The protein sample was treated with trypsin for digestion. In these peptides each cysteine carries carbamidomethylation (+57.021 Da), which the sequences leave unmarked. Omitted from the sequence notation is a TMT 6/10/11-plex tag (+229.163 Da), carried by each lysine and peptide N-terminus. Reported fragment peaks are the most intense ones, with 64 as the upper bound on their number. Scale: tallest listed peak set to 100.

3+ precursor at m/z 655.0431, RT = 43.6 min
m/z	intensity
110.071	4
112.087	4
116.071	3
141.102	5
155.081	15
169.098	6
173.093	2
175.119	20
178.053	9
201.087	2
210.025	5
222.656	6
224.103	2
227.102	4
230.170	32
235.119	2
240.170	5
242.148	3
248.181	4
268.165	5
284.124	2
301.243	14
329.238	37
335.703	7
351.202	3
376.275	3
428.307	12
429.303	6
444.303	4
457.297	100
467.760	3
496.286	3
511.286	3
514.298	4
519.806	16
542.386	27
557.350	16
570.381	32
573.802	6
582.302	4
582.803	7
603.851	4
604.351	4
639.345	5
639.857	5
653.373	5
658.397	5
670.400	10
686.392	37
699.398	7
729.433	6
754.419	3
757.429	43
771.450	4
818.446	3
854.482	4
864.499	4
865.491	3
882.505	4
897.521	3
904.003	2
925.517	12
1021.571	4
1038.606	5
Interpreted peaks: y_1 +R (175.119); y_3 +LR (444.303); y_3²⁺ (222.656); y_5 +PE (670.400); y_5²⁺ (335.703); y_6 +T (771.450); y_9 +PGI (1038.606); y_9²⁺ (519.806); y_11²⁺ +PA (603.851); b_1 +V (329.238); b_2 +V (428.307); b_3 +E (557.350); b_4 +E (686.392); b_5 +A (757.429); b_6 +P (854.482); b_7 +A (925.517); y_5-NH3 (653.373); y_6-NH3 (754.419); y_9-NH3 (1021.571); a_1 (301.243); a_4 (658.397); a_5 (729.433); a_7 (897.521); internal AP-CO (141.102); internal PG (155.081); internal AP (169.098); internal EA-CO (173.093); internal EA (201.087); internal PE (227.102); internal PGI (268.165); internal PELR (496.286); imm(R-NH3) (112.087); whole tag (230.170); y_11²⁺ iso1 (604.351)
Peptide matches:
  VVEEAPAPGITPELRR 99%
Mods: only the fixed ones
Monoisotopic mass: 1962.1101 Da
Intensity explained: 57%
Cleavages seen: 11 of 15
Measured neutral mass: 1962.107 Da